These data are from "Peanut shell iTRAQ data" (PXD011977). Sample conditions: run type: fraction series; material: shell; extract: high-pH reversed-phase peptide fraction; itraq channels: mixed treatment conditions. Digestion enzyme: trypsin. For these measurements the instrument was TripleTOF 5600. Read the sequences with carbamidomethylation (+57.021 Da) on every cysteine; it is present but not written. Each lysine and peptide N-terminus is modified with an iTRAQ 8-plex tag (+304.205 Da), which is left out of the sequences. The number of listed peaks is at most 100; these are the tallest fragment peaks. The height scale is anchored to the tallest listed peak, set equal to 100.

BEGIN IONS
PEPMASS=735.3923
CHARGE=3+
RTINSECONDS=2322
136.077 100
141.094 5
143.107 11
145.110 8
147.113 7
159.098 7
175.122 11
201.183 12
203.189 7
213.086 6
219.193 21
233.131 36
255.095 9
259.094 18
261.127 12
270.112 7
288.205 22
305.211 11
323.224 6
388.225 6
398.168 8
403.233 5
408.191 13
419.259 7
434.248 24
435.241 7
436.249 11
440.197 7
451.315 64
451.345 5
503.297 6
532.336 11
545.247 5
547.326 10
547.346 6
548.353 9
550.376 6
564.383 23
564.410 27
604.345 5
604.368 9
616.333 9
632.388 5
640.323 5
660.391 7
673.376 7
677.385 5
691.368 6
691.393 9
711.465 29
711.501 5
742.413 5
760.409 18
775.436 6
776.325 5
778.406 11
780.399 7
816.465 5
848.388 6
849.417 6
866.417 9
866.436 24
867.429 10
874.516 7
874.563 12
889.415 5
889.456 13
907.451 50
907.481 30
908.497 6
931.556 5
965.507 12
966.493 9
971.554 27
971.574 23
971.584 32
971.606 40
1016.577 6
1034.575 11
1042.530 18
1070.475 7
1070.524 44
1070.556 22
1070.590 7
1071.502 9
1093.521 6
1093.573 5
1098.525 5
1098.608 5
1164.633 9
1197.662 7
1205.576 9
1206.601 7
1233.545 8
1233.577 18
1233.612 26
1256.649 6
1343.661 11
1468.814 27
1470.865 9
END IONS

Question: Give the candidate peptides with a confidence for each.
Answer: ELGSSEYYPYFIK (confidence 99%)

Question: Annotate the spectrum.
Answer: 136.077: immonium Y, 451.315: y1, 1070.524: b7, 971.584: y5, 907.481: b6, 711.465: y3, 564.410: y2, 434.248: b1, 1042.530: a7, 1233.577: b8, 760.409: b5-18, 408.191: int(PYF), 889.456: b6-18, 305.211: whole tag, 691.393: b4, 604.368: b3, 673.376: b4-18, 547.346: b2

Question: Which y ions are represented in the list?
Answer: y1, y2, y3 and y5.

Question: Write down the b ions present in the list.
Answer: b1, b2, b3, b4, b6, b7 and b8.

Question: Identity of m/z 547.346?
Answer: Ion: b2. m/z: 547.346. Corresponds to the first 2 residues (EL), charge 1+.